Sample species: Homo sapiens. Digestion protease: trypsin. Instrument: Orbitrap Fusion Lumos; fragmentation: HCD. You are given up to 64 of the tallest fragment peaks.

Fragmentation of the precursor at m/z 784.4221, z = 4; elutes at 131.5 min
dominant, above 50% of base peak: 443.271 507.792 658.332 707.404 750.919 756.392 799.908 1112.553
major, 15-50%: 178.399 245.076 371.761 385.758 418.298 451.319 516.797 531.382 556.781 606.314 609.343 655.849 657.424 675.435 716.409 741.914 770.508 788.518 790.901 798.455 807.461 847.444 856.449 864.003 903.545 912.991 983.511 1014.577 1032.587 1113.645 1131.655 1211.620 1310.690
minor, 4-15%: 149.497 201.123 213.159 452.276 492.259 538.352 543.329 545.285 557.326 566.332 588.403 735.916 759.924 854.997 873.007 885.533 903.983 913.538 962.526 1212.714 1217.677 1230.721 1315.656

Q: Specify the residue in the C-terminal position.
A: Lysine, i.e. K.

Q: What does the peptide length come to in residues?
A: Its length is 22 residues.

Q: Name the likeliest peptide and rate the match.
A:
#1 [+304.2071]-LLGS[+79.9663]LDEVVLLSPVPELRDS[+79.9663]SK[+304.2071]	highly likely
#2 [+304.2071]-LLGS[+79.9663]LDEVVLLSPVPELRDSS[+79.9663]K[+304.2071]	less likely

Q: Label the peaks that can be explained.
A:
451.319 y1
538.352 y2
545.285 y6(2+)
1315.656 y8
658.332 y8(2+)
756.392 y10(2+)
799.908 y11(2+)
856.449 y12(2+)
912.991 y13(2+)
962.526 y14(2+)
418.298 b1
531.382 b2
588.403 b3
983.511 b6
1112.553 b7
1211.620 b8
1310.690 b9
1217.677 y8-98
609.343 y8-98(2+)
707.404 y10-98(2+)
750.919 y11-98(2+)
790.901 y11-18(2+)
807.461 y12-98(2+)
847.444 y12-18(2+)
864.003 y13-98(2+)
903.983 y13-18(2+)
913.538 y14-98(2+)
657.424 b4-98
770.508 b5-98
885.533 b6-98
1014.577 b7-98
1113.645 b8-98
1212.714 b9-98
759.924 precursor-98(4+)
201.123 LS internal
213.159 VL internal
245.076 DE internal

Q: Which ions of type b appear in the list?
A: b1, b2, b3, b6, b7, b8 and b9.

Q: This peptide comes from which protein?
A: Anaphase-promoting complex subunit 1 (ANAPC1, Q9H1A4), residues 544 to 565.